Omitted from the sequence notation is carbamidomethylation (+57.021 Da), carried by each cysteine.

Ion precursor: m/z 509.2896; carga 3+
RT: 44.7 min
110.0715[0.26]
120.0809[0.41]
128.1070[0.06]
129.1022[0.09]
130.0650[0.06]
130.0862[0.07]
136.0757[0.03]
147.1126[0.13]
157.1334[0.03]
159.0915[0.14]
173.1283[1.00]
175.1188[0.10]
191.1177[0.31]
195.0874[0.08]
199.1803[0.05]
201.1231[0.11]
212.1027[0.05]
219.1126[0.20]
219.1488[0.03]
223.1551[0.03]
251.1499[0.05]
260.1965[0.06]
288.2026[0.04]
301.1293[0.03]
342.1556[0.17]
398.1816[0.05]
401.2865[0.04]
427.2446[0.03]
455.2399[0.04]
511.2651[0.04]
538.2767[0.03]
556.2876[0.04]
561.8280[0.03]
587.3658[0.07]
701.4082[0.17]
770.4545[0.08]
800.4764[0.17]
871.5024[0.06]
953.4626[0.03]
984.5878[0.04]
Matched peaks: 147.11 y1 +K; 260.20 y2 +I; 770.45 y6; 871.50 y7 +T; 984.59 y8 +L; 201.12 b2 +SL; 129.10 y1-H2O; 130.09 y1-NH3; 173.13 a2; 195.09 int(GH); 212.10 int(PN); 223.16 int(HL-CO); 251.15 int(HL); 301.13 int(NW); 342.16 int(FGH); 398.18 int(PNW); 455.24 int(LFGH); 511.27 int(PNWL); 110.07 immonium H; 120.08 immonium F; 159.09 immonium W
Likeliest peptide: SLFGHLTPNWLIK
Est. probability: 99%
Alternatives: none
PTMs: none | Formula: C74H112N18O17 | Intensity explained: 67% | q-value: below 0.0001 | Protein: 3',5'-cyclic-nucleotide phosphodiesterase (VSAL_I1607, B6ELX2) | Location: 255-267 | Protein's organism: Aliivibrio salmonicida | Order not shown by the fragments: S1-L2, F3-H5, P8-L11

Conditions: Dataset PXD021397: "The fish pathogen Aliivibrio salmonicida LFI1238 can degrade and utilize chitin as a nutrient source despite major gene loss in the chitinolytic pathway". The sample under study is from Aliivibrio salmonicida LFI1238. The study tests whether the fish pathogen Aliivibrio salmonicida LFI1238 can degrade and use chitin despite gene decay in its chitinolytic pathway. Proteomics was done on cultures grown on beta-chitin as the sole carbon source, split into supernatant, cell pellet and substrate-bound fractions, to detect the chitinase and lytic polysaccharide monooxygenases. The sample: strain: LFI1238; medium: minimal medium with 1% beta-chitin as sole carbon source; time: mid-exponential phase. The peptides come from proteins digested with trypsin. Acquisition: HCD on Q Exactive.